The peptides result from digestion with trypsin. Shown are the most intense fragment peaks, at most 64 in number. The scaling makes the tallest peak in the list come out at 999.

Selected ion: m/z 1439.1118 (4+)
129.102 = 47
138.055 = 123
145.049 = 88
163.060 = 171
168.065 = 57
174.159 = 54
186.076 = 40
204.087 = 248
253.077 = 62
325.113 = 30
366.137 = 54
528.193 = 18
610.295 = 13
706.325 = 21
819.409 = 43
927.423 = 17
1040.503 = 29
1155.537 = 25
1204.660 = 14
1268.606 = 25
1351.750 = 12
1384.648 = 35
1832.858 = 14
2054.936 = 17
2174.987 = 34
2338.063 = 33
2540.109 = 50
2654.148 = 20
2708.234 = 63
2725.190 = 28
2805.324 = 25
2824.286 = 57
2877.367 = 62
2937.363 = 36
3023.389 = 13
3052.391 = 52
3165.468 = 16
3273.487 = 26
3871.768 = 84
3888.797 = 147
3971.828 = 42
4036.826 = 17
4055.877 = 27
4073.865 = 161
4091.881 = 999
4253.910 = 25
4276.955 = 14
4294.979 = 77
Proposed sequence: GPSQAQHISYSLDGGYTFQHYSDNAVLDIN(+1864.63)SSNFR
Posterior probability: 90%
Modified residues: an N-glycan of composition HexNAc2Hex9 on N30 | Elemental formula: C240H362N50O113 | Theoretical neutral mass: 5752.4117 Da | Precursor error: +1.1 ppm | Intensity explained: 65% | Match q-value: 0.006
Peak assignments: 138.055 -> HexNAc fragment oxonium; 168.065 -> HexNAc-2H2O oxonium; 186.076 -> HexNAc-H2O oxonium; 204.087 -> HexNAc oxonium; 366.137 -> HexHexNAc oxonium; 528.193 -> Hex2HexNAc oxonium; 610.295 -> y5; 706.325 -> b7; 819.409 -> b8; 1384.648 -> b13; 2174.987 -> b20; 2338.063 -> b21; 2540.109 -> b23; 2654.148 -> b24; 2725.190 -> b25; 2824.286 -> b26; 2937.363 -> b27; 3052.391 -> b28; 3165.468 -> b29; 3888.797 -> Y0; 4091.881 -> Y1; 4294.979 -> Y2